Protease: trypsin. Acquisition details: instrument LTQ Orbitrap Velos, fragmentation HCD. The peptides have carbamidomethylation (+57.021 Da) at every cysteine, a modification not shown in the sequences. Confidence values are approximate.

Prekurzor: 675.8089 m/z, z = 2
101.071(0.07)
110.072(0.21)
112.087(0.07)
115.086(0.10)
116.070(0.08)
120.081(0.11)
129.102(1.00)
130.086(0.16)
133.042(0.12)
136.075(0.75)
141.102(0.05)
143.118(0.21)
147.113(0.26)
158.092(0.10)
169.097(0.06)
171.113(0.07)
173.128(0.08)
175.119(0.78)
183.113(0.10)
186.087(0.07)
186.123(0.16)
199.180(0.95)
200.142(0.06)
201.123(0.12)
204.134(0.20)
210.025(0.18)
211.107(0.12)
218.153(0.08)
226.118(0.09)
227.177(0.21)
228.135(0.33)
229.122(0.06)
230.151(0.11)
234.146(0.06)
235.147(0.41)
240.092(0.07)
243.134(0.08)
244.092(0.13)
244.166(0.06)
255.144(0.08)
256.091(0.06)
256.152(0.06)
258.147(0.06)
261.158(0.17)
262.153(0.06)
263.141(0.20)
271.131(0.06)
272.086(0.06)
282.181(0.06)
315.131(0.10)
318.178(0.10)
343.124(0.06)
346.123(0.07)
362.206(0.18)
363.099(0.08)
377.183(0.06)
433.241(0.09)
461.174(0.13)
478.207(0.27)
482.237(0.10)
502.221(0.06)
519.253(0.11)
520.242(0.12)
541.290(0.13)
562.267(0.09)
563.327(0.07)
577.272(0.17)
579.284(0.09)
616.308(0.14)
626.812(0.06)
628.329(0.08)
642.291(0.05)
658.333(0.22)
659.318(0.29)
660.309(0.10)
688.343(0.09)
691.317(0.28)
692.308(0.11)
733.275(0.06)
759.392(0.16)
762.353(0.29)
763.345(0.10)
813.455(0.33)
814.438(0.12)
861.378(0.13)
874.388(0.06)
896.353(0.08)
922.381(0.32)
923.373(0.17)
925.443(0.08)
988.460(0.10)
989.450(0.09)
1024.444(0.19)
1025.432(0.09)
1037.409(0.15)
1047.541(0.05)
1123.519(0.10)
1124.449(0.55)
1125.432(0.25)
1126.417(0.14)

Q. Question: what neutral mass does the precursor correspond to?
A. Computed: 1349.603 Da. Method: (m/z − 1.00728) × 2.

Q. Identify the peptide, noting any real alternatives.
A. LLSDCANVCE(me)R [fairly confident]

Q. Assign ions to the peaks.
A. 112.09 Imm-R-NH3; 133.04 Imm-C(cam); 158.09 y1-NH3; 175.12 y1; 199.18 a2; 227.18 b2; 318.18 y2; 363.10 SDC internal; 461.17 y3-NH3; 478.21 y3; 577.27 y4; 642.29 b6-H2O; 660.31 b6; 691.32 y5; 762.35 y6; 922.38 y7; 1037.41 y8; 1124.45 y9

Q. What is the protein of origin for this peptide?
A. Beta-crystallin A2 (Cryba2, Q9JJV1), residues 29 to 39.

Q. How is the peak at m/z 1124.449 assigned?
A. For m/z 1124.449, the assignment is y9: the last 9 residues (SDCANVCER), charge 1+.